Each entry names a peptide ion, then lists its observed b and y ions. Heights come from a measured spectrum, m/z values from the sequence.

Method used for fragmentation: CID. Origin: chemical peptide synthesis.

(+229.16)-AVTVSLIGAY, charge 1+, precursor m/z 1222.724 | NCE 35
mz[400.276]=6 (b2)
mz[501.323]=11 (b3)
mz[600.392]=22 (b4)
mz[687.424]=36 (b5)
mz[800.508]=58 (b6)
mz[913.592]=100 (b7)
mz[970.613]=57 (b8)
mz[1041.651]=73 (b9)

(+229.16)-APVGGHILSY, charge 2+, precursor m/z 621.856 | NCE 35
mz[269.113]=3 (y2)
mz[301.207]=2 (b1)
mz[373.695]=1 (y7++)
mz[374.719]=87 (b6++)
mz[382.197]=1 (y3)
mz[431.261]=100 (b7++)
mz[487.803]=85 (b8++)
mz[495.281]=1 (y4)
mz[497.328]=4 (b3)
mz[531.319]=56 (b9++)
mz[554.350]=2 (b4)
mz[611.371]=9 (b5)
mz[746.383]=2 (y7)
mz[748.430]=13 (b6)
mz[861.514]=9 (b7)
mz[942.504]=3 (y9)

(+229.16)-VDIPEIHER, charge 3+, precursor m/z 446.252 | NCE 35
mz[175.119]=9 (y1)
mz[221.114]=14 (y3++)
mz[277.656]=25 (y4++)
mz[304.162]=10 (y2)
mz[329.239]=12 (b1)
mz[390.704]=100 (y6++)
mz[441.220]=25 (y3)
mz[517.298]=4 (b7++)
mz[554.305]=23 (y4)
mz[557.350]=51 (b3)
mz[581.819]=11 (b8++)
mz[683.347]=14 (y5)
mz[780.400]=7 (y6)
mz[783.445]=25 (b5)
mz[896.529]=5 (b6)